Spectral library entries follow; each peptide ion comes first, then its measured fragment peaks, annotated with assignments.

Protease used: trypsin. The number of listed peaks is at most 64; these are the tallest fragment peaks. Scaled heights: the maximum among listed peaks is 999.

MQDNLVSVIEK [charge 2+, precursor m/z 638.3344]
92.4246 29
101.0708 89 immonium Q
102.0550 39 immonium E
104.0528 999 immonium M
105.0660 83
110.0714 19
120.0808 59
129.1022 101 y1-H2O
130.0865 57 y1-NH3
136.0756 79
143.1177 36
147.1129 143 y1
149.0743 422
187.1078 38 VS internal
201.1234 17
216.0980 70 QD-CO internal
227.0661 39
228.1341 36 NL internal
230.0771 61 DN internal
237.1231 171
240.1342 40
243.0795 146 b2-NH3
243.1335 40 IE internal
244.0925 71 QD internal
258.1446 126 y2-H2O
260.1062 219 b2
268.1656 38 VSV-H2O internal
276.1557 129 y2
282.1804 19 LVS-H2O internal
286.1766 18 VSV internal
300.1919 35 LVS internal
341.1102 75
343.1611 117 DNL internal
375.1324 60 b3
389.2389 146 y3
399.2536 28
426.1967 41
442.2280 52 DNLV internal
454.1928 47
471.2186 43 QDNL internal
472.1497 45 b4-NH3
488.3081 64 y4
489.1791 20 b4
511.2493 57
553.2580 41
557.2359 44
567.2253 17
574.2674 20 a5
575.3402 278 y5
593.2941 21
602.2593 35 b5
610.3198 36
673.3061 41
674.4069 217 y6
759.4431 37
787.4867 56 y7
901.5328 60 y8
999.5283 17 y9-NH3
1016.5607 246 y9
1057.5874 31
1058.5891 49
1127.5785 51
1144.6051 19
1145.6243 17
Match confidence: 0.99

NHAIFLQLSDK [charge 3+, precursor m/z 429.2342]
89.0597 120
89.5291 63
91.7582 67
98.9786 56
98.9841 592
101.0712 95 immonium Q
102.0548 82
103.0390 100
110.0712 301 immonium H
120.0807 999 immonium F
129.1023 458 y1-H2O
130.0859 330 y1-NH3
133.0854 67
135.1012 252
136.0758 513
144.5129 60
147.1123 274 y1
149.0232 284
167.0555 130
175.1192 150
197.1278 67
208.9534 100
225.6983 72
252.1084 337 b2
262.1393 90 y2
267.1160 90
323.1457 418 b3
349.1722 94 y3
359.0272 313
397.7745 73
410.4330 91
436.2304 298 b4
462.2584 111 y4
570.3696 121
573.2925 112 y5-NH3
583.2932 277 b5
590.3113 71 y5
779.3885 74
815.3995 90
Match confidence: 0.99

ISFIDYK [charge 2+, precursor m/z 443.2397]
69.0701 65
84.0811 25 immonium K-NH3
86.0965 999 immonium L/I
120.0808 113 immonium F
129.1023 65 y1-H2O
130.0862 20 y1-NH3
136.0758 27 immonium Y
147.1129 71 y1
173.1286 107 a2
201.1237 54 b2
207.1131 40 SF-CO internal
229.1184 12 ID internal
233.1646 36 FI-CO internal
235.1078 56 SF internal
261.1591 20 FI internal
292.1652 22 y2-H2O
310.1760 182 y2
330.1822 13 b3-H2O
348.1923 16 b3
376.1875 38 FID internal
425.2032 67 y3
463.2201 27 SFID internal
538.2845 29 y4
685.3527 39 y5
772.3879 54 y6
Match confidence: 0.90
Lower-ranked matches: ISFLDYK (confidence 0.10)

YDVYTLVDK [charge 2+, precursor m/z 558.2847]
84.0442 16
84.0809 76 immonium K-NH3
86.0964 185 immonium L/I
91.0545 70
102.0549 12
110.0711 10
119.0490 52
120.0808 58
129.1020 78 y1-H2O
130.0863 63 y1-NH3
136.0757 999 immonium Y
147.1128 74 y1
187.1072 11 DV-CO internal
187.1446 21 TL-CO internal
206.0803 12
207.1131 36
215.1035 20 DV internal
215.1396 46 TL internal
226.1187 13
233.0921 172
235.1439 42
244.1659 22
245.1143 11 y2-NH3
247.1064 34 YT-H2O internal
251.1026 233 a2
258.2887 10
262.1390 119 y2
265.1178 15 YT internal
279.0975 323 b2
293.1123 15
329.1855 11
332.1586 13
346.1751 17 VYT-H2O internal
360.1893 67
361.2077 103 y3
364.1859 58 VYT internal
369.8391 12
378.1634 21 b3
378.2055 17
429.2338 22 TLVD internal
459.2555 14
461.1999 12
474.2897 18 y4
477.2731 19 VYTL internal
479.2148 19 DVYT internal
512.6663 13
574.2830 11
575.3394 119 y5
592.2977 20
738.4039 151 y6
837.4716 87 y7
887.7792 11
952.4946 60 y8
Match confidence: 0.99

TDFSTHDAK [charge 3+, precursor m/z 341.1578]
72.0808 149
74.0601 748 y1++
84.0444 326
84.0808 396 immonium K-NH3
86.0964 214
87.0553 118
88.0394 69 immonium D
101.0710 683
101.1074 39 immonium K
110.0714 233 immonium H
116.0707 44
120.0807 999 immonium F
127.1230 107
129.0659 190
129.1021 319 y1-H2O
130.0863 172 y1-NH3
136.0760 89
145.0970 82
147.1130 241 y1
155.0815 79
155.1178 386
158.0925 41
162.0913 56
171.0765 271
175.0873 85
175.1188 454
183.1134 74
189.0870 187 a2
195.0762 48
200.1392 616 y2-H2O
207.1125 117
217.0792 76 b2
217.0978 55
218.1497 258 y2
221.1285 107
228.1342 48
233.1652 45
235.1074 650
239.1135 71
244.1650 211
249.1217 75
253.0928 234
263.1024 53
273.1192 58
284.6761 295
290.1459 43
295.1523 172
303.6666 169
324.1282 41 HDA internal
324.6710 436
329.6618 44 y6++
333.1765 121 y3
336.1291 43 THD-H2O internal
354.1410 106 THD internal
358.2092 180
441.1711 150 STHD internal
453.2087 911 y4-NH3
470.2354 126 y4
471.2935 63
512.2105 70
552.2789 203
568.3452 59
571.2817 148 y5
658.3149 244 y6
Match confidence: 0.99